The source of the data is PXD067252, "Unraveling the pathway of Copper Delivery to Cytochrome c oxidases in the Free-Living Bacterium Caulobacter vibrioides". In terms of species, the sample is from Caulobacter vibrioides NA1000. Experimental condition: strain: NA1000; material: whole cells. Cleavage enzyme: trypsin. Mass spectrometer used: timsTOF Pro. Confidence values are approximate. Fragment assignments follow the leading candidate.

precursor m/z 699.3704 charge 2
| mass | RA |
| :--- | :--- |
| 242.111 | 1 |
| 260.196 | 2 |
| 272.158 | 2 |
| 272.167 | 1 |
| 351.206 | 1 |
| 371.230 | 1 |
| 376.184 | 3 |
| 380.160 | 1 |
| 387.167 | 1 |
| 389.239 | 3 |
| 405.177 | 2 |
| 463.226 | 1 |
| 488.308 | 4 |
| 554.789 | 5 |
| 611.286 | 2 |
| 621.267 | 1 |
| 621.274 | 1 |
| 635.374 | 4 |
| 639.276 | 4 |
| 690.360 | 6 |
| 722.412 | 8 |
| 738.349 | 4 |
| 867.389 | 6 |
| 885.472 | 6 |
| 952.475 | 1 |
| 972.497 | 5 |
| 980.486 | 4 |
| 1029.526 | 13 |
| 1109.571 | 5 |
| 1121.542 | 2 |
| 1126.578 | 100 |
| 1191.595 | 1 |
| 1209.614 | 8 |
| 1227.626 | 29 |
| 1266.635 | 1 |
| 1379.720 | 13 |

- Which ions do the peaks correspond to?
  260.196 y2 | 272.158 b3 | 351.206 b4-H2O | 371.230 y3-H2O | 376.184 int FVE | 389.239 y3 | 405.177 int PGSY | 488.308 y4 | 554.789 y10-H2O(2+) | 635.374 y5 | 639.276 int PGSYSF | 690.360 p-H2O(2+) | 722.412 y6 | 885.472 y7 | 972.497 y8 | 1029.526 y9 | 1126.578 y10 | 1209.614 y11-H2O | 1227.626 y11

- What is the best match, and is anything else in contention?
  {"GLTPGSYSFVELK": "99%"}

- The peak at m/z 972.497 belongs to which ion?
  At m/z 972.497: y8, corresponding to the last 8 residues (SYSFVELK), charge 1+.

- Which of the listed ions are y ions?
  y2, y3, y4, y5, y6, y7, y8, y9, y10 and y11.